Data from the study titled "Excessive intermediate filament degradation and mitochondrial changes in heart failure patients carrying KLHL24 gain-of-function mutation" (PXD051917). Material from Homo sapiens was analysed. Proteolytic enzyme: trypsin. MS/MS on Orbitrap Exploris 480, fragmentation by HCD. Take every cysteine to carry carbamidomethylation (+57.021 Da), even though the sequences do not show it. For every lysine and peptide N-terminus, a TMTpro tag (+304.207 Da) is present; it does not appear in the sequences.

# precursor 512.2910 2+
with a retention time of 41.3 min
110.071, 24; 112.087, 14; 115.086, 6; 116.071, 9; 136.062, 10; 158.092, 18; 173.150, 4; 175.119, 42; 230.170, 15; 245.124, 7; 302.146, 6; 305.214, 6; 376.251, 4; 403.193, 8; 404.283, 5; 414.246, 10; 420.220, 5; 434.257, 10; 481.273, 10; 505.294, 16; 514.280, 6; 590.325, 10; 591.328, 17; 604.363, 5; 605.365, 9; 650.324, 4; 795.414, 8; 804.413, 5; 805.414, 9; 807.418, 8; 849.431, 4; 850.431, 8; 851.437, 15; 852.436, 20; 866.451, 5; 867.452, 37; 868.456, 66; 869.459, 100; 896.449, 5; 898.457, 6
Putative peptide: EAVTGSR - strong, 95%
Chemical formula: C36[13C]7H75N11[15N]2O15
Precursor mass error: -0.7 ppm
Bonds covered: 4 of 6
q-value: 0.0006
Protein match: Lysyl oxidase homolog 2 (LOXL2, Q9Y4K0)
Taxon: Homo sapiens
Marked peaks:
  112.087 R-NH3 immonium
  158.092 y_1-NH3
  175.119 y_1
  245.124 y_2-NH3
  302.146 y_3-NH3
  305.214 cleaved tag
  403.193 y_4-NH3
  420.220 y_4
  434.257 b_1
  505.294 b_2
  590.325 y_6
  604.363 b_3